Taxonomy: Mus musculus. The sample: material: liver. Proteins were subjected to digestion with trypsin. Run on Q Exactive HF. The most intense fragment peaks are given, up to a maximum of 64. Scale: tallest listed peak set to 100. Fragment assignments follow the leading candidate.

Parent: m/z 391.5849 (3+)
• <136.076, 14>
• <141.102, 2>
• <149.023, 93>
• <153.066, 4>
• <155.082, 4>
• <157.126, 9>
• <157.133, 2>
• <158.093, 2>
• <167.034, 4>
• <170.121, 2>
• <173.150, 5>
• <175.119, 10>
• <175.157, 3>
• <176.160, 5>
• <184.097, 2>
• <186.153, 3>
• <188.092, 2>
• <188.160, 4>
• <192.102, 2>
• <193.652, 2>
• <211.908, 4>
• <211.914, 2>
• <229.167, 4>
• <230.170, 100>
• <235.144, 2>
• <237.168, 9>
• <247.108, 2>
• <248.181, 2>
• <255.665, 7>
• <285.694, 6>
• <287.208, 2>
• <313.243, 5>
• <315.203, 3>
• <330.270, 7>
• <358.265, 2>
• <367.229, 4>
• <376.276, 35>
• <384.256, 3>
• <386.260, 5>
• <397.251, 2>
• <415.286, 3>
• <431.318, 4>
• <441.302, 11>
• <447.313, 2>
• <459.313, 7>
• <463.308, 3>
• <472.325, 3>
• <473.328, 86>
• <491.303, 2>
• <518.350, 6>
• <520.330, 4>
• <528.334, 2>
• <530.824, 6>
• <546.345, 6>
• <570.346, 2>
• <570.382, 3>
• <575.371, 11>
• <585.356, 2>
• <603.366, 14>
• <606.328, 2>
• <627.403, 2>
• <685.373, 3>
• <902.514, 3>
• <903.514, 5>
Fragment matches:
y1+ +K[TMT6plex]: 376.276
y2+ +P: 473.328
y2++: 237.168
y3+ +P: 570.382
y3++: 285.694
y4+ +G: 627.403
b2+ +K[TMT6plex]T: 459.313
b3+ +S: 546.345
b4+ +G: 603.366
y1-H2O+: 358.265
b2-H2O+: 441.302
b3-H2O+: 528.334
b4-H2O+: 585.356
a1+: 330.270
a2+: 431.318
a3+: 518.350
a4+: 575.371
whole tag: 230.170
Putative peptide: K[TMT6plex]TSGPPK[TMT6plex] (likely); or [TMT6plex]-KTSGPPK[TMT6plex] (unlikely)
Precursor neutral mass: 1171.733 Da